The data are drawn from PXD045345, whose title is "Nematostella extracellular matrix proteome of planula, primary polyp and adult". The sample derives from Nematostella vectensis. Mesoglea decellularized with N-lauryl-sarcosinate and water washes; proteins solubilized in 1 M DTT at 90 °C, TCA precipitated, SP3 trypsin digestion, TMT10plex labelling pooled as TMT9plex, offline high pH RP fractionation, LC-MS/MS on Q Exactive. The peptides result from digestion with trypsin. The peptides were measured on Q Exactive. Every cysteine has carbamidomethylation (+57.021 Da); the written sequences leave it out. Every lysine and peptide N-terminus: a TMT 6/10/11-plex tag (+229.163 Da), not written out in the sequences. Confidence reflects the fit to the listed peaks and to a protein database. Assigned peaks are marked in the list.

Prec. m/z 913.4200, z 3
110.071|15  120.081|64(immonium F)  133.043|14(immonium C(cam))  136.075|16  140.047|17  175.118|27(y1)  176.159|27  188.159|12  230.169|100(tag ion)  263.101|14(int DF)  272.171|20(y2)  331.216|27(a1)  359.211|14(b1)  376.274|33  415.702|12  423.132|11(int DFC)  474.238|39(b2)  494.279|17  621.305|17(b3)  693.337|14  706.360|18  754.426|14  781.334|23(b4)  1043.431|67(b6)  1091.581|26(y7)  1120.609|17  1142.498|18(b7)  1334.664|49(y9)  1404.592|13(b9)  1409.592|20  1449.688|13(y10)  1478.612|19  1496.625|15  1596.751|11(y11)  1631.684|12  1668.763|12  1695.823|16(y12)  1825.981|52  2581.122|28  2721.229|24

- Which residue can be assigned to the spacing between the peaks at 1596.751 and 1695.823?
  Gap 99.072: valine (V), residue mass 99.068.

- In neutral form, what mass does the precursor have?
  It is 2737.238 Da, since (m/z − 1.00728) × 3 gives that value.

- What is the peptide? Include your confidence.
  EDFCFDVFDNENSCTKPR
Confidence: 99%

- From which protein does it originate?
  Uncharacterized protein (NEMVEDRAFT_v1g212, A7SBZ1), residues 295 to 312.

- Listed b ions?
  b1, b2, b3, b4, b6, b7 and b9.

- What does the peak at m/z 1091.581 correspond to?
  m/z 1091.581, ion y7, the last 7 residues (NSCTKPR), charge 1+.